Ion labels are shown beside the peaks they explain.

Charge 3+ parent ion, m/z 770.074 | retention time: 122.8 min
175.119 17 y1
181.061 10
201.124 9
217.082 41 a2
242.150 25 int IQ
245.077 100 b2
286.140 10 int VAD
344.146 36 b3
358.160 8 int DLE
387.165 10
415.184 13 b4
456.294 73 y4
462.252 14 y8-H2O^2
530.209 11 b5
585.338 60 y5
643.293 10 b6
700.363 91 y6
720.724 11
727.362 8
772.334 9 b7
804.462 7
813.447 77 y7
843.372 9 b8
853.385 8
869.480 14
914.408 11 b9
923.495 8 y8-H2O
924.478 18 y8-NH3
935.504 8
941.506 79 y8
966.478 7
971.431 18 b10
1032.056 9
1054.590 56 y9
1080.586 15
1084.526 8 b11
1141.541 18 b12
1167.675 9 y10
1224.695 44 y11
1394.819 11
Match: DEVADLEAAGIGIIQIDEPALR (confidence 99%)
PTMs: none | Calculated mass: 2307.1958 Da | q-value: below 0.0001 | Protein: 5-methyltetrahydropteroyltriglutamate--homocysteine methyltransferase (metE, Q8X8L5) | Residues: 583-604 | Observed mass: 2307.200 Da

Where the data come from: Species in the dataset: Escherichia coli and Bacillus subtilis subsp. subtilis 6051-HGW. The sample: strain: K12; material: cells; medium: M9 minimal medium with glucose; treatment: glucose-2-13C labeling; dose: 0% 13C2 glucose (natural abundance). Protease: trypsin. Instrument = Q Exactive Plus; fragmentation = HCD.